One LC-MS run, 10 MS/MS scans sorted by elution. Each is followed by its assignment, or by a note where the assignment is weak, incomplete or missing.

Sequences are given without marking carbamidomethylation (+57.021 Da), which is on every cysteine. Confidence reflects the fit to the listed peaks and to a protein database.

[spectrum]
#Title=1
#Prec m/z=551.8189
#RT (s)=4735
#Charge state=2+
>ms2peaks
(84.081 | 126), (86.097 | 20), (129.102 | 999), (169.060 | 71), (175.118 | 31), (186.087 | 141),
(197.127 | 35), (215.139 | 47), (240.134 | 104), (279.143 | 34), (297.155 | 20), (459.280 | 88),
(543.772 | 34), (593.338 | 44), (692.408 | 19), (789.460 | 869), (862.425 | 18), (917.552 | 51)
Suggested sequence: GQKPVVTFAR [0.99]
Formula: C50H83N15O13
Calculated mass: 1101.6295 Da
Intensity explained: 54%
Observed mass: 1101.623 Da
Order not fixed by the main ion series: G1-Q2, V6-A9
What each peak is: y7 = 789.46, b2 = 186.09, immonium K-17 = 84.08, y8^2+ = 459.28, b2-17 = 169.06, y8 = 917.55, y5 = 593.34, internal PV = 197.13, y1 = 175.12, b3-17 = 297.16, y6 = 692.41

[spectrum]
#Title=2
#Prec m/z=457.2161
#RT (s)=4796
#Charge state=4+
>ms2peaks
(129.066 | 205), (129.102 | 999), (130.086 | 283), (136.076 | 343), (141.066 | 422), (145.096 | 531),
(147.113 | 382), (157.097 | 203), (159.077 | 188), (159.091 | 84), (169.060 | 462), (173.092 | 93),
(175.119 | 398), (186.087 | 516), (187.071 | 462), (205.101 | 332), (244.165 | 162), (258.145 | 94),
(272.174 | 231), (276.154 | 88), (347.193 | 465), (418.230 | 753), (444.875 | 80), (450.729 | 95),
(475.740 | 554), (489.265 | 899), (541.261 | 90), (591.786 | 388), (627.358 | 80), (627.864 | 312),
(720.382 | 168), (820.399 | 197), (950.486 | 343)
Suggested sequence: ADEAYRKADDAMAAAQ(deam)K [0.90]
Formula: C75H120N22O29S
Calculated mass: 1824.8312 Da
Intensity explained: 52%
Observed mass: 1824.835 Da
Order not fixed by the main ion series: A1-D2, E3-M12
What each peak is: y1-18 = 129.10, y5 = 489.27, y4 = 418.23, y3 = 347.19, b2 = 187.07, b2-18 = 169.06, y1 = 147.11, immonium Y = 136.08, y1-17 = 130.09, y15^2+ = 820.40, a2 = 159.08, y2-18 = 258.15, y2 = 276.15

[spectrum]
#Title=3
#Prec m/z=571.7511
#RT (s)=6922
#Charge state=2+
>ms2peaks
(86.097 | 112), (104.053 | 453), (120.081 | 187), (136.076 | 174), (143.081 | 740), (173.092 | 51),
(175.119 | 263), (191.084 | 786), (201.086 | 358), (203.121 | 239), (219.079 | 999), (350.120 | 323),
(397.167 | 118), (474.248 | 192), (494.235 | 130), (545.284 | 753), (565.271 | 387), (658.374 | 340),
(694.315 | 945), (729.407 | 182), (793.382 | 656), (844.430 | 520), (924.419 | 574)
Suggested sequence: AM(ox)MVEAGFDR [0.80]; SMMVEAGFDR [0.10]
Observed mass: 1141.488 Da
What each peak is under the best match: b2 = 219.08, y6 = 694.32, a2 = 191.08, y7 = 793.38, y8 = 924.42, immonium M = 104.05, y5 = 565.27, internal EA = 201.09, b3 = 350.12, y1 = 175.12, immonium F = 120.08, y4 = 494.24, internal EA-28 = 173.09

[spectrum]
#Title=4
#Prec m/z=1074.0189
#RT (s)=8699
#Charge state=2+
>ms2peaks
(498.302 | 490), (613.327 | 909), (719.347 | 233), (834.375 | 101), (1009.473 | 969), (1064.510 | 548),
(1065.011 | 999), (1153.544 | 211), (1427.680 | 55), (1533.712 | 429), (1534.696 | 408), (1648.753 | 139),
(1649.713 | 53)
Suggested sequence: LRLDDWELRDDVQNACK via the M+1 peak [0.90]
Formula: C90H144N28O31S
Calculated mass: 2145.0273 Da
Intensity explained: 70%
Observed mass: 2146.023 Da (M+1 peak)
Order not fixed by the main ion series: L1-D4, W6-D10, V12-K17
What each peak is: precursor-17^2+ = 1065.01, b5 = 613.33, precursor-18^2+ = 1064.51, b4 = 498.30, y12 = 1533.71, y6 = 719.35, y13 = 1648.75, y7 = 834.38, b11 = 1427.68

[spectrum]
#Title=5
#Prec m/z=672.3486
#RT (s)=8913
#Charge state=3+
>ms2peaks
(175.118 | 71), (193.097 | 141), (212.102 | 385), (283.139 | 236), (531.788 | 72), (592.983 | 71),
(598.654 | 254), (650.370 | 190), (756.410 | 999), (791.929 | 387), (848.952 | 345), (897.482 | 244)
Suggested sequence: GYPNAPDANTVERLEVIR via the M+1 peak [0.65]; GYPNAPDANTVERLEVLR via the M+1 peak [0.25]
Observed mass: 2014.024 Da (M+1 peak)
What each peak is under the best match: y13^2+ = 756.41, y14^2+ = 791.93, internal PN = 212.10, y15^2+ = 848.95, y16^3+ = 598.65, y16^2+ = 897.48, internal PNA = 283.14, y11^2+ = 650.37, a2 = 193.10, y1 = 175.12

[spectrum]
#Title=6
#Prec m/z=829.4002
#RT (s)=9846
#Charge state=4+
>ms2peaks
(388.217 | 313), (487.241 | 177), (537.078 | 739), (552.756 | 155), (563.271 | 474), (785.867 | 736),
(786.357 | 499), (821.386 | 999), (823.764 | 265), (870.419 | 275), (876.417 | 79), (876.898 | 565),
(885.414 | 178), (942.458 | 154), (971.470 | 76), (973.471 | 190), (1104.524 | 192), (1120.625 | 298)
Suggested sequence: MRQFPQGQMLNTLQAN(deam)GELNATHIDQMAR [0.65]; MRQFPQGQMLNTLQANGELN(deam)ATHIDQMAR [0.15]
Observed mass: 3313.572 Da
What each peak is under the best match: y15^2+ = 821.39, y14^2+ = 785.87, y16-17^2+ = 876.90, b4 = 563.27, a3 = 388.22, y7 = 870.42, b9 = 1104.52, b8 = 973.47, y16^2+ = 885.41, b8^2+ = 487.24, b9^2+ = 552.76, y16-18^2+ = 876.42, y8 = 971.47

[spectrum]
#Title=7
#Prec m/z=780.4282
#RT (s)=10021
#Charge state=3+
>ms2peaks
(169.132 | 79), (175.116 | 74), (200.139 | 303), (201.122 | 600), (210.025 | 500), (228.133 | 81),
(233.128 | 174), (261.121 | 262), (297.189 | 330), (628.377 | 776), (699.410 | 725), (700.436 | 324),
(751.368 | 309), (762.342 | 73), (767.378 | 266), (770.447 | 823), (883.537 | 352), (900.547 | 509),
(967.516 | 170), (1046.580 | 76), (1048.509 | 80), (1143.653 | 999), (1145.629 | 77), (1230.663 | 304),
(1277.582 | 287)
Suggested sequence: DLPAKPGTSQLSPYLAAGVISPR via the M+1 peak [0.85]
Formula: C105H172N28O32
Calculated mass: 2337.2692 Da
Intensity explained: 69%
Observed mass: 2338.263 Da (M+1 peak)
Order not fixed by the main ion series: D1-L11, G18-P22
What each peak is: y11 = 1143.65, y8 = 770.45, y6 = 628.38, y7 = 699.41, a2 = 201.12, y9 = 883.54, internal PAK = 297.19, y12 = 1230.66, internal AK = 200.14, internal PY = 261.12, internal PY-28 = 233.13, y4-17^2+ = 228.13, y10 = 1046.58, y1 = 175.12

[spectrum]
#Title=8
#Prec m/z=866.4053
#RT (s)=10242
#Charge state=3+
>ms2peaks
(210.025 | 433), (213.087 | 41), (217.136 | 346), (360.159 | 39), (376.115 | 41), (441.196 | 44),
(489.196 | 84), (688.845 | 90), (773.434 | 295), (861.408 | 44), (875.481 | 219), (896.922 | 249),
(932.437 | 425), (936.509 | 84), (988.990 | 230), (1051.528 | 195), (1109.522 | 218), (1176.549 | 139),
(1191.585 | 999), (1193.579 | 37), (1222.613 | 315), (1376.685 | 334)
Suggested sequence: MLDEMLAANAEQVEQYRAADEAK via the M+1 peak [0.90]
Formula: C108H174N30O40S2
Calculated mass: 2595.1945 Da
Intensity explained: 37%
Observed mass: 2596.194 Da (M+1 peak)
Order not fixed by the main ion series: M1-L2, N9-E14, Q15-K23
What each peak is: y17^2+ = 932.44, a2 = 217.14, y16^2+ = 896.92, y18^2+ = 988.99, y9 = 1051.53, y21^2+ = 1176.55, b4 = 489.20, y15^2+ = 861.41, internal DEM = 376.12, b3 = 360.16

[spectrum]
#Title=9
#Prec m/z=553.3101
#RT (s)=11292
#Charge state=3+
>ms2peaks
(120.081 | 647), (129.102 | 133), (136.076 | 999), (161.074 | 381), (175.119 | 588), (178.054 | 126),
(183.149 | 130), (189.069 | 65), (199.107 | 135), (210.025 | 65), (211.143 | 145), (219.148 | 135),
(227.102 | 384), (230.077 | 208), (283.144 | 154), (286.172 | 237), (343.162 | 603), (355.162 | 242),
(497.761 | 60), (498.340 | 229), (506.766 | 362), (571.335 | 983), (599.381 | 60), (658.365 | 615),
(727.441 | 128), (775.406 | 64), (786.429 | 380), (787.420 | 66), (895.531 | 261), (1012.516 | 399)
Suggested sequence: VFDVVAMPAQTPLIR via the M+1 peak [0.90]
Formula: C76H125N19O20S
Calculated mass: 1655.9069 Da
Intensity explained: 23%
Observed mass: 1656.908 Da (M+1 peak)
Order not fixed by the main ion series: V1-M7, P8-A9, P12-I14
What each peak is: immonium F = 120.08, y1 = 175.12, y8 = 895.53, y4 = 498.34, a2 = 219.15, y6 = 727.44, y5 = 599.38

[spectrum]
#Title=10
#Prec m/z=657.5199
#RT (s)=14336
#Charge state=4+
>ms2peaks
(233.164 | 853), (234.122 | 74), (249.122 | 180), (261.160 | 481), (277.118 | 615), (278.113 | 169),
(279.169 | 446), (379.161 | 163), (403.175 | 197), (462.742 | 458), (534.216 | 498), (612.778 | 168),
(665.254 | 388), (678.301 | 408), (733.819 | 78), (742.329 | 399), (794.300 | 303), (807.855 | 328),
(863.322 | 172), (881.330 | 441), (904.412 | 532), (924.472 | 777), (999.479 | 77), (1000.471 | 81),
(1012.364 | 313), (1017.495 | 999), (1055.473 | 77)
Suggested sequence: RMDMMESMMQMMMDRMPSAASK via the M+1 peak [0.90]
Formula: C101H176N30O33S9
Calculated mass: 2625.0502 Da
Intensity explained: 38%
Observed mass: 2626.050 Da (M+1 peak)
Order not fixed by the main ion series: R1-D3, M12-K22
What each peak is: b4 = 534.22, b7 = 881.33, y12^2+ = 678.30, y13^2+ = 742.33, b5 = 665.25, y14^2+ = 807.86, b8 = 1012.36, b6 = 794.30, b3 = 403.18, b7-18 = 863.32, y11^2+ = 612.78, y13-17^2+ = 733.82

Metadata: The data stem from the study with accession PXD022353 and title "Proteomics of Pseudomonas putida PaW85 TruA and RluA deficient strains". Sample organism: Pseudomonas putida KT2440. Conditions of this sample: strain: PaW85 (KT2440 isogenic); material: whole cells; genotype: truA deletion; medium: M9 glucose + casamino acids; time: mid-log phase. Digestion enzyme: trypsin. Acquisition instrument: LTQ Orbitrap XL.